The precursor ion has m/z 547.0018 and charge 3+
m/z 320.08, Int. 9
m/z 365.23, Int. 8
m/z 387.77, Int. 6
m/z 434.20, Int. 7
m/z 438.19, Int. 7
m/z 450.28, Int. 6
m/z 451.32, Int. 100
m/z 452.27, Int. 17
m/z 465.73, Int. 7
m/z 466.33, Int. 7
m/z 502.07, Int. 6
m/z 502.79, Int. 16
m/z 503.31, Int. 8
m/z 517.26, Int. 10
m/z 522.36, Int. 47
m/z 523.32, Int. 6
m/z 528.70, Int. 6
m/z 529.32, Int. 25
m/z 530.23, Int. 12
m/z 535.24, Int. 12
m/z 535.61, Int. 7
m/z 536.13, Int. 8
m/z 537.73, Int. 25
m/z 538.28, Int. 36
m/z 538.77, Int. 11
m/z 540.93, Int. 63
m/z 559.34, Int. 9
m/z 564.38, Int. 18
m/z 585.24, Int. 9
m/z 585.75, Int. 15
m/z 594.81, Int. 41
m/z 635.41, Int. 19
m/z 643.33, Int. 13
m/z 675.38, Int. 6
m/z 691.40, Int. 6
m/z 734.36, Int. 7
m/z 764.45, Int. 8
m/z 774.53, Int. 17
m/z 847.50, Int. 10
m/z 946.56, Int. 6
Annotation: 451.32 (y1), 564.38 (y2), 635.41 (y3), 764.45 (y4), 691.40 (b3), 438.19 (b5^2+), 502.79 (b6^2+), 538.28 (b7^2+), 594.81 (b8^2+), 434.20 (y1-NH3), 465.73 (y6-H2O^2+), 529.32 (b7-H2O^2+), 585.75 (b8-H2O^2+), 540.93 (precursor-H2O^3+), 452.27 (y1 isotope)
Possible peptides: {"K(+304.21)EELAEALK(+304.21)": "65%", "(+304.21)-KEELAEALK(+304.21)": "15%", "none of these": "20%"}

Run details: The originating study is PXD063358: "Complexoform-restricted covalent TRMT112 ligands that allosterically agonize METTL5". Taxonomy: Homo sapiens. Experimental condition: strain: Ramos; material: cells; extract: streptavidin enrichment of probe-labelled proteins (protein-directed ABPP); method: TMT multiplex, MS3, Orbitrap; multiplexed conditions: DMSO or competitors FWG-1A, FWG-1B, FWG-2A, FWG-2B (50 µM, 3 h) followed by alkyne probes FWG-3A, FWG-3B, FWG-4A, FWG-4B (10 µM, 1 h); fraction: 05. Protease: trypsin. Which fragmentation method? CID. Expect fragment mass errors of up to 0.5 m/z.